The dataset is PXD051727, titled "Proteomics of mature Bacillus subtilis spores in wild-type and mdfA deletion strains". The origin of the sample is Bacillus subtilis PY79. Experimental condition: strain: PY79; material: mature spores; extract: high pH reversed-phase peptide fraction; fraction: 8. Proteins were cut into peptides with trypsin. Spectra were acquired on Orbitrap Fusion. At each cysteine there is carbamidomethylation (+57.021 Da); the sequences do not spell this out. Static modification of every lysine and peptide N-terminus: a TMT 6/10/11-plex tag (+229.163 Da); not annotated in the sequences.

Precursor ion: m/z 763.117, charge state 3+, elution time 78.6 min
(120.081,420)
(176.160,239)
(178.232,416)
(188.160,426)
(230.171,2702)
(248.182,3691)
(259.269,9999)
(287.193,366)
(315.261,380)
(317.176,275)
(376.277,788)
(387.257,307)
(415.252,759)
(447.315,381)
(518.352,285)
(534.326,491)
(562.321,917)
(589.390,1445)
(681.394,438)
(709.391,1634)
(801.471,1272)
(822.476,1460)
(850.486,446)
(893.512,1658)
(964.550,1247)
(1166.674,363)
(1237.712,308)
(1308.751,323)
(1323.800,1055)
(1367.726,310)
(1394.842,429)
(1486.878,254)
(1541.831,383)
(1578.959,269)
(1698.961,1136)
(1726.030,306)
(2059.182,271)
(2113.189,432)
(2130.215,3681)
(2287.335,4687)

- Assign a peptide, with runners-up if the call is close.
  GQFFLAAPVLGRPDAAAK
Estimated confidence: confident

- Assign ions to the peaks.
  - 2287.335: prec
- 230.171: cleaved tag
- 893.512: b6
- 709.391: b4
- 822.476: b5
- 589.390: y4
- 801.471: y6
- 964.550: b7
- 1698.961: b14
- 1323.800: y11
- 562.321: b3
- 376.277: y1
- 415.252: b2
- 534.326: a3
- 681.394: a4
- 1394.842: y12
- 120.081: immonium F
- 447.315: y2
- 287.193: b1
- 387.257: a2
- 1726.030: y15
- 518.352: y3
- 1578.959: y14
- 1486.878: b12

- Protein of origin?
  Uncharacterized oxidoreductase YfjR (yfjR, O34969), residues 112 to 129.